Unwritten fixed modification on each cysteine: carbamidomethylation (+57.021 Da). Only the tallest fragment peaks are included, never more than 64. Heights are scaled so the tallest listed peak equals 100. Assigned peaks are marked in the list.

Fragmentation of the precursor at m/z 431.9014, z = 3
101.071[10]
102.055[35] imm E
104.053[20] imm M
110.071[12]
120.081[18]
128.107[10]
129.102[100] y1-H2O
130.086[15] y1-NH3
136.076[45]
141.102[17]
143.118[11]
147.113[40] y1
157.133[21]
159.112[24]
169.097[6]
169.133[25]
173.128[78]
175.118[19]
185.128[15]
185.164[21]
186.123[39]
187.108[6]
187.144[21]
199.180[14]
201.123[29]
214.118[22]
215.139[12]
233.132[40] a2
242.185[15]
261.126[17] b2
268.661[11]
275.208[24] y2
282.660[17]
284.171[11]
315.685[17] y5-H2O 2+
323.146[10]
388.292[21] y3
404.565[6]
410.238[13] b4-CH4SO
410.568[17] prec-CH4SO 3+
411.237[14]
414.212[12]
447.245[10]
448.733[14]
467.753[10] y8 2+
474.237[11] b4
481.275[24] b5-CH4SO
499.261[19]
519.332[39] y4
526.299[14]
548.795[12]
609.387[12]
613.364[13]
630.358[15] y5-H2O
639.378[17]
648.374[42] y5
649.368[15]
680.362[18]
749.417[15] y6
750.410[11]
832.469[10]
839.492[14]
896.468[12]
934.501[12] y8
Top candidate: M(ox)LVNATEMLKK
Confidence in the match: high, 99%
Could also be: none found
Modified residues: oxidation on M1; Elemental formula: C55H100N14O17S2; Bond coverage: 9 of 10; Residues whose order the peaks leave open: M1-L2

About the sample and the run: Peptides were produced with trypsin as the protease.